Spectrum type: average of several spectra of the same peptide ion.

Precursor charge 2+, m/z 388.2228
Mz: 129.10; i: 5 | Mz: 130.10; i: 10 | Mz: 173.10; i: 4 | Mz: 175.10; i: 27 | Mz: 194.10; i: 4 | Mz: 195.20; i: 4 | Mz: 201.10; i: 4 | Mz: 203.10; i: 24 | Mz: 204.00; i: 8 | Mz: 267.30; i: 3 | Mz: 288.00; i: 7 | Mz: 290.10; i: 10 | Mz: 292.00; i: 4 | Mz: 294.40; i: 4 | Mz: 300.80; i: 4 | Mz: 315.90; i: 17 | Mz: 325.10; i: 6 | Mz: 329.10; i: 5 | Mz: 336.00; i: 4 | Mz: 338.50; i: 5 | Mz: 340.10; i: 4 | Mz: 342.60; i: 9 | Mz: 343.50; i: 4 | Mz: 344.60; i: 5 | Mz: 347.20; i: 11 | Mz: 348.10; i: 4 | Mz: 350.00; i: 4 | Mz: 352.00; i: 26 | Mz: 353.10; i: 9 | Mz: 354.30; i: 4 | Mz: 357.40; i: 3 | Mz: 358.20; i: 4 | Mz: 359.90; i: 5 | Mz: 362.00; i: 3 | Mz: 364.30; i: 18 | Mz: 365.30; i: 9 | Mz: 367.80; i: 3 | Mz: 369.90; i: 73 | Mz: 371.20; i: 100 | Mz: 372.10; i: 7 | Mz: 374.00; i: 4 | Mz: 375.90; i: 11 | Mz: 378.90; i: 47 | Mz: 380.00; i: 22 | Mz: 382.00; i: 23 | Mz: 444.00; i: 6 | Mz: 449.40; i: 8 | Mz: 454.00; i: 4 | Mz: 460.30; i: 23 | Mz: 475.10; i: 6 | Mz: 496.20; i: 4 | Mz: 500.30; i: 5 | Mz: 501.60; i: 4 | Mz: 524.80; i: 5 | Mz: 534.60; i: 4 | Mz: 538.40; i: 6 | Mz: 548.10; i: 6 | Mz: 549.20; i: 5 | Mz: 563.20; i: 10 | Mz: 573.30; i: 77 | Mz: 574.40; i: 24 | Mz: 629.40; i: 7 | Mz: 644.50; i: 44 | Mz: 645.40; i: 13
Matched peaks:
347.20 y3
460.30 y4
573.30 y5
644.50 y6
203.10 b2
500.30 b5
629.40 b6
129.10 y1-H2O
130.10 y1-NH3
175.10 a2
378.90 precursor-H2O++
574.40 y5 M+1
645.40 y6 M+1
Peptide: MAIIAEK [0.99]
Mods: none
Formula: C34H62N8O10S
Calculated mass: 774.4310 Da
From protein: Putative coatomer subunit alpha (SPBPJ4664.04, Q96WV5)

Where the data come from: Sample from Schizosaccharomyces pombe. Fragmentation method: CID. Fragments were measured at unit resolution, so match them within 0.5 m/z.